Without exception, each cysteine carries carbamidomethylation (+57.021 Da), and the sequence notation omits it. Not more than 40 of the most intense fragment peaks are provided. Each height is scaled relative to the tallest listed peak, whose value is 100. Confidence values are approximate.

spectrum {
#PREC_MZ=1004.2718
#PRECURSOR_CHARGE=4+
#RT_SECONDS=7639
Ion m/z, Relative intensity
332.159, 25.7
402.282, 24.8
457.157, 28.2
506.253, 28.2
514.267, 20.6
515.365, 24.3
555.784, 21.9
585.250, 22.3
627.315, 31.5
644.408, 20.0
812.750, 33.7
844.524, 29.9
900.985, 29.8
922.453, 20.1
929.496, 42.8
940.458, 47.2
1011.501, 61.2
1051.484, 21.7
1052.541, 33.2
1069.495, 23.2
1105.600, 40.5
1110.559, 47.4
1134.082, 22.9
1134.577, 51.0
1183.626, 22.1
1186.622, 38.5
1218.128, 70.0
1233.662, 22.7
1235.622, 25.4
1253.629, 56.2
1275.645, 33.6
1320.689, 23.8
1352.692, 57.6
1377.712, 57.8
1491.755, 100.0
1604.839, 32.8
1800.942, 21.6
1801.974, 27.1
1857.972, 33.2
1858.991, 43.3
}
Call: ELPDEDKIELAVINPAYVM[Oxidation]GPVINGSQCTSLEIVKR
Certainty: 99%
Also possible: nothing close
Formula: C175H289N45O58S2; Calculated monoisotopic mass: 4013.0490 Da; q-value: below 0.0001; Species: Mytilus edulis; Observed mass: 4013.058 Da; Residues the ladder does not order: E1-I8, L10-A11, I13-N14, P15-A16, V18-M19, P21-V22, C28-T29, S30-L31, V34-R36
Marked peaks:
1491.755,y_13
1218.128,y_22²⁺
1377.712,y_12
1352.692,b_12
1253.629,b_11
1134.577,y_20²⁺ M+1
940.458,b_8
929.496,y_17²⁺
1105.600,y_9
1052.541,y_19²⁺
1857.972,y_17
1604.839,y_14
627.315,b_11²⁺
844.524,y_7
900.985,y_16²⁺
457.157,internal PDED
332.159,internal PAY
1235.622,b_11-H2O
402.282,y_3
515.365,y_4
1320.689,y_11
1069.495,b_9
1134.082,y_20²⁺
1233.662,y_10
585.250,internal PDEDK
1051.484,b_9-H2O
1800.942,y_16
922.453,b_8-H2O
644.408,y_5

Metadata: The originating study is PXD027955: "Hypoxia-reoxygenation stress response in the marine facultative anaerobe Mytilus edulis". Sample from Mytilus edulis. The sample: material: digestive gland mitochondria; extract: phosphoprotein enrichment; treatment: hypoxia-reoxygenation (10 min anoxia, 15 min reoxygenation). Peptides were generated by digestion with trypsin. Mass spectrometer used: Q Exactive.